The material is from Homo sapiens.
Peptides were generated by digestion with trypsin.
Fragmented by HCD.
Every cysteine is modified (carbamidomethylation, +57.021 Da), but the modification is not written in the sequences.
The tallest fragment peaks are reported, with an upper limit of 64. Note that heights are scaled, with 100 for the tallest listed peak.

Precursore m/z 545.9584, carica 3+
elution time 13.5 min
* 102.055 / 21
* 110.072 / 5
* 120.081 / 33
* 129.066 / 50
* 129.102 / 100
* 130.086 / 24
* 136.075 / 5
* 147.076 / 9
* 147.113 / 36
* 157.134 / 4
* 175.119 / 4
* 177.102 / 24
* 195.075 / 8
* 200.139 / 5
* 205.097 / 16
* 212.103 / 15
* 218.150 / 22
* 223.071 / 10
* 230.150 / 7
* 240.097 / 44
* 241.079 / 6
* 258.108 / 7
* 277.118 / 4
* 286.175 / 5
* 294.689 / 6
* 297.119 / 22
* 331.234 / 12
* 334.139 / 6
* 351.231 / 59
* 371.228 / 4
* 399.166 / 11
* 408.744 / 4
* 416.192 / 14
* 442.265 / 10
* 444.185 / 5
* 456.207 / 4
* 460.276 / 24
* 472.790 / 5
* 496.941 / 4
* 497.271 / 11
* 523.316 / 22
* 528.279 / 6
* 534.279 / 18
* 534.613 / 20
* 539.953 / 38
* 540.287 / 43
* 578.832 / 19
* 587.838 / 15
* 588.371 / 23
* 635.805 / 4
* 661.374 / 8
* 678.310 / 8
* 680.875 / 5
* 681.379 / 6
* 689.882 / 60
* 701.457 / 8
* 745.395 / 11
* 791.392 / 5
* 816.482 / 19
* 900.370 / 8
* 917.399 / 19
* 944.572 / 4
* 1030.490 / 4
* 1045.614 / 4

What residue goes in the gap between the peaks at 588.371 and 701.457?
The gap comes to 113.086. The residue that fits is leucine or isoleucine (L/I), residue mass 113.084.

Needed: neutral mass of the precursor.
Take the m/z, subtract 1.00728, multiply what remains by 3, and you get 1634.853 Da.

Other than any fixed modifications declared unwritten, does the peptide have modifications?
No, none.

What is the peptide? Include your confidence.
EQGFETKDIKEIAK, probability 99%

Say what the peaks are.
147.11	y1
218.15	y2
331.23	y3
460.28	y4
588.37	y5
294.69	y5++
701.46	y6
351.23	y6++
816.48	y7
408.74	y7++
944.57	y8
472.79	y8++
523.32	y9++
587.84	y10++
661.37	y11++
689.88	y12++
258.11	b2
129.10	y1-H2O
130.09	y1-NH3
200.14	y2-H2O
442.27	y4-H2O
286.18	y5-NH3++
578.83	y10-H2O++
680.88	y12-H2O++
240.10	b2-H2O
241.08	b2-NH3
297.12	b3-H2O
444.19	b4-H2O
917.40	b8-H2O
1030.49	b9-H2O
102.06	a1
539.95	parent-H2O+++
540.29	parent-NH3+++
177.10	GF-CO internal
205.10	GF internal
230.15	TK internal
277.12	FE internal
334.14	GFE internal
371.23	IKE internal
120.08	F immonium
681.38	y12-H2O++ 13C

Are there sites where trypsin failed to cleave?
Yes: after K7 and K10 (2 in all).

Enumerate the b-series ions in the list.
b2.